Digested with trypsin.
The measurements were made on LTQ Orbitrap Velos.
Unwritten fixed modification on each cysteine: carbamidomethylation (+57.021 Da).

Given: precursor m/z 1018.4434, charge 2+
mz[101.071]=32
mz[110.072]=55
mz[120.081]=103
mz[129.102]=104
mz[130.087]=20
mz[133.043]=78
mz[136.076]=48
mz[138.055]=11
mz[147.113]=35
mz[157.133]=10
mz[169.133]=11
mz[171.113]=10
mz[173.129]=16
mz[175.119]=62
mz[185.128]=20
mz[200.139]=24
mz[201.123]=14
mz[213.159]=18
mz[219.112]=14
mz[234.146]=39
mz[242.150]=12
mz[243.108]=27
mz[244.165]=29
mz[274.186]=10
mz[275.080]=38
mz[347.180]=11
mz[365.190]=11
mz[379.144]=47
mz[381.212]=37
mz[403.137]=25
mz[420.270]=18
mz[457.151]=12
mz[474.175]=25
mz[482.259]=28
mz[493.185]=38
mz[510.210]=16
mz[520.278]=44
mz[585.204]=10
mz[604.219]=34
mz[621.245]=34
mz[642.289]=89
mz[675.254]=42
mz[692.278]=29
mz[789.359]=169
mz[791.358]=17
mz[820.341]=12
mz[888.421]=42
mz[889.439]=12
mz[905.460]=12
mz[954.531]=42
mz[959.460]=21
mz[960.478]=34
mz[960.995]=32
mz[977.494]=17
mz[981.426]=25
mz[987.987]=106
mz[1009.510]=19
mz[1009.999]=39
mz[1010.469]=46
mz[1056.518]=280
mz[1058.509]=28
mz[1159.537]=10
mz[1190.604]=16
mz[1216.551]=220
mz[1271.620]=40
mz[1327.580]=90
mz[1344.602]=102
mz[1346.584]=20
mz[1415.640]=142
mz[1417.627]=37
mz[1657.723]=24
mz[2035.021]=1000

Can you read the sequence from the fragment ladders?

The 2+ precursor at m/z 1018.4434 corresponds to a neutral mass of 2034.872 Da.

The y ladder begins at 19.018 (water plus a proton) and is read from the C-terminus:
y1 147.113: +128.095 = K
y2 234.146: +87.033 = S
y3 381.212: +147.066 = F
y4 482.259: +101.047 = T
y5 642.289: +160.030 = C(+57.02)
y6 789.359: +147.070 = F
y7 888.421: +99.062 = V
y8 959.460: +71.039 = A
y9 1056.518: +97.058 = P
y10 1216.551: +160.033 = C(+57.02)
y11 1344.602: +128.051 = Q
y12 1415.640: +71.038 = A
y14 1657.723: +242.083 = a gap (could be N + Q, in either order)
From the last y ion up to MH+: 378.16 = an open gap

Here is the b series, read from the N-terminus and starting from a proton (1.007):
b2 219.112: +218.105 = a gap (could be A + F, in either order)
b3 379.144: +160.032 = C(+57.02)
b4 493.185: +114.041 = N
b5 621.245: +128.060 = Q
b6 692.278: +71.033 = A
b7 820.341: +128.063 = Q

Sequence with mass gaps: (218.105 Da)CNQAQCPAVFCTFSK.

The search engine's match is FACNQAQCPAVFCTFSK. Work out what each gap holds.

218.105: FA, 218.106 by calculation
Peptide mass: 2034.875 Da (calculated).

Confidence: 99%
Assignments: 1056.518 [y9], 1216.551 [y10], 789.359 [y6], 1415.640 [y12], 129.102 [y1-18], 120.081 [immonium F], 1344.602 [y11], 1327.580 [y11-17], 642.289 [y5], 133.043 [immonium C(cam)], 379.144 [b3], 888.421 [y7], 675.254 [b6-17], 234.146 [y2], 275.080 [int CN], 493.185 [b4], 381.212 [y3], 147.113 [y1], 621.245 [b5], 604.219 [b5-17], 101.071 [immonium Q], 692.278 [b6], 482.259 [y4], 243.108 [int NQ], 474.175 [int ACNQ], 403.137 [int CNQ], 1657.723 [y14], 959.460 [y8], 130.087 [y1-17], 219.112 [b2], 820.341 [b7], 171.113 [int AV]